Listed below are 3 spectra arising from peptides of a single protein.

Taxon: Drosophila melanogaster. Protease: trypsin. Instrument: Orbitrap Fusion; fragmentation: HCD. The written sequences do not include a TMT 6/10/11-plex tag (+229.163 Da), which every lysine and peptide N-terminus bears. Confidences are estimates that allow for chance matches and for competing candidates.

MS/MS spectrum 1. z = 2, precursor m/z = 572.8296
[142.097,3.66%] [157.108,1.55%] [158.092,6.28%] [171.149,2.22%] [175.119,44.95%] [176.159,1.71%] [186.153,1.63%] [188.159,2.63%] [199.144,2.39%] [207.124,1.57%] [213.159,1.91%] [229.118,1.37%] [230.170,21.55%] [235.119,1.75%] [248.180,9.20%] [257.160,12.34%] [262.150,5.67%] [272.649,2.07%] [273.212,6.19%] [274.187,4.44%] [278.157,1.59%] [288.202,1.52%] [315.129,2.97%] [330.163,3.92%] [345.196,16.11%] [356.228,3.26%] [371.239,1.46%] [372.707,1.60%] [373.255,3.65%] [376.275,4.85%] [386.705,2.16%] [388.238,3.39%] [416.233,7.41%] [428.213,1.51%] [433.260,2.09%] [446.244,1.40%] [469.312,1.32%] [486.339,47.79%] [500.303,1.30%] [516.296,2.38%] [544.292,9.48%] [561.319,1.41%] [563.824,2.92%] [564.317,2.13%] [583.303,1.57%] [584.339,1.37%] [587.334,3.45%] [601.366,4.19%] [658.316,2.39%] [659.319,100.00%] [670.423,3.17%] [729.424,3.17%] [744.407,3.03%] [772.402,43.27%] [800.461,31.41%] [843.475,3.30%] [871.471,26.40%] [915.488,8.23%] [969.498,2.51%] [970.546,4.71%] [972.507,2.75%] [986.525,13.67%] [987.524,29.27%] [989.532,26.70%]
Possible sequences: {"DAQDIVVR": "99%"}
Labelled peaks: 659.319 = b4 | 486.339 = y4 | 175.119 = y1 | 772.402 = b5 | 800.461 = y7 | 871.471 = b6 | 230.170 = tag ion | 345.196 = b1 | 257.160 = y2-NH3 | 544.292 = b3 | 416.233 = b2 | 158.092 = y1-NH3 | 970.546 = b7 | 274.187 = y2 | 601.366 = y5 | 373.255 = y3 | 388.238 = a2 | 843.475 = a6 | 356.228 = y3-NH3 | 729.424 = y6 | 744.407 = a5 | 315.129 = AQD internal | 563.824 = p-H2O 2+ | 199.144 = VV internal | 516.296 = a3 | 171.149 = VV-CO internal | 564.317 = p-NH3 2+ | 213.159 = IV internal | 157.108 = y1-H2O | 428.213 = AQDI internal | 584.339 = y5-NH3 | 229.118 = DI internal | 469.312 = y4-NH3

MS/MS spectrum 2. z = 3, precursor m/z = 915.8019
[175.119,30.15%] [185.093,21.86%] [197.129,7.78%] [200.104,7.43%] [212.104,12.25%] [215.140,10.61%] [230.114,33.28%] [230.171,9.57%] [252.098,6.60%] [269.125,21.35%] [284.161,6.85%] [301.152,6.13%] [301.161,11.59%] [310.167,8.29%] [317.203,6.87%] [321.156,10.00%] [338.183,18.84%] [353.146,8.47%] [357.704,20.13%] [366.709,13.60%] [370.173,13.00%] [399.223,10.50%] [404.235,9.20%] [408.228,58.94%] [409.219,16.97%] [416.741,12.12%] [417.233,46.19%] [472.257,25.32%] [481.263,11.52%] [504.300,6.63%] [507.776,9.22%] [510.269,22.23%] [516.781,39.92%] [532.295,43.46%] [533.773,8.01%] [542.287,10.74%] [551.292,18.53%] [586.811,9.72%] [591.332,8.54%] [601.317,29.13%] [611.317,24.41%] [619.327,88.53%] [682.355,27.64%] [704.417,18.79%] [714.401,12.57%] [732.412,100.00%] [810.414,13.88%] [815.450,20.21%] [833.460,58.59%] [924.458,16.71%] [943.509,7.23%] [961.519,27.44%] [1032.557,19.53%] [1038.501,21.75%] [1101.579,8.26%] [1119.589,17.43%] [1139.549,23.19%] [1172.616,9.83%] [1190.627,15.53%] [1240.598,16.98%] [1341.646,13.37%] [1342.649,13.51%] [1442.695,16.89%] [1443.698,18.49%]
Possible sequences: {"SSQSLTQASAITTTTNNQATTAYR": "99%"}
Labelled peaks: 732.412 = b5 | 619.327 = b4 | 833.460 = b6 | 417.233 = ITTT internal | 532.295 = b3 | 230.114 = TQ internal | 175.119 = y1 | 601.317 = b4-H2O | 682.355 = y6 | 961.519 = b7 | 611.317 = y5 | 1139.549 = y10 | 510.269 = y4 | 1038.501 = y9 | 815.450 = b6-H2O | 1032.557 = b8 | 338.183 = y2 | 704.417 = a5 | 1443.698 = y13 isotope | 1119.589 = b9 | 1240.598 = y11 | 409.219 = y3 | 1442.695 = y13 | 924.458 = y8 | 1190.627 = b10 | 810.414 = y7 | 1342.649 = y12 isotope | 1341.646 = y12 | 714.401 = b5-H2O | 212.104 = TQ-H2O internal | 215.140 = LT internal | 321.156 = y2-NH3 | 1172.616 = b10-H2O | 230.171 = tag ion | 404.235 = b2 | 591.332 = a4 | 1101.579 = b9-H2O | 197.129 = LT-H2O internal | 200.104 = QA internal | 943.509 = b7-H2O | 317.203 = b1 | 504.300 = a3 | 301.152 = TQA internal

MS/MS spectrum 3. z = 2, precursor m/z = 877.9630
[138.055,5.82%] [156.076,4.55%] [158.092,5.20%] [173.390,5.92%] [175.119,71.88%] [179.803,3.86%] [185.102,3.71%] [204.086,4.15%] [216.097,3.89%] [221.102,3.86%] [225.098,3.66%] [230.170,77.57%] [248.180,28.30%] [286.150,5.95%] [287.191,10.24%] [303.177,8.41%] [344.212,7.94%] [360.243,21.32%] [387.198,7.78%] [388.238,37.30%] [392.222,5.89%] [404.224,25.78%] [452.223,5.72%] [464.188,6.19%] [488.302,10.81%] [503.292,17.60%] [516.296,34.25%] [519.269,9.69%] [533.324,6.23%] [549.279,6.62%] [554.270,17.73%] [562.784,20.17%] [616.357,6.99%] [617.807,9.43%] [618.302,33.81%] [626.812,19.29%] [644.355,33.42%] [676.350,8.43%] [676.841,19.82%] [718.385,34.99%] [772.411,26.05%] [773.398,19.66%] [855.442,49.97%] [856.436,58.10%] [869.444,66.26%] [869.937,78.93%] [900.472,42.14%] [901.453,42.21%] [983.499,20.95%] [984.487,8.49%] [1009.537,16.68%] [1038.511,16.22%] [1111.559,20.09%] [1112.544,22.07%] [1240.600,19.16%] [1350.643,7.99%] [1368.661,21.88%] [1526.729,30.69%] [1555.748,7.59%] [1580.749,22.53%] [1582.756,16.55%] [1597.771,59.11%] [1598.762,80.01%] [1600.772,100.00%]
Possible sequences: {"GTQQQQHSQVTQR": "90%"}
Labelled peaks: 230.170 = tag ion | 175.119 = y1 | 869.444 = p-NH3 2+ | 855.442 = y7 | 900.472 = b6 | 388.238 = b2 | 718.385 = y6 | 516.296 = b3 | 618.302 = b9-NH3 2+ | 644.355 = b4 | 772.411 = b5 | 404.224 = y3 | 360.243 = a2 | 983.499 = y8 | 562.784 = b8 2+ | 1111.559 = y9 | 626.812 = b9 2+ | 554.270 = b8-NH3 2+ | 503.292 = y4 | 488.302 = a3 | 287.191 = b1 | 519.269 = b7 2+ | 617.807 = b9-H2O 2+ | 676.350 = b10 2+ | 303.177 = y2 | 1350.643 = y11-NH3 | 387.198 = y3-NH3 | 616.357 = a4 | 286.150 = y2-NH3 | 452.223 = HSQV internal | 158.092 = y1-NH3 | 216.097 = SQ internal | 225.098 = HS internal

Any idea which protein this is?
PDZ and LIM domain protein Zasp (Zasp52, A1ZA47).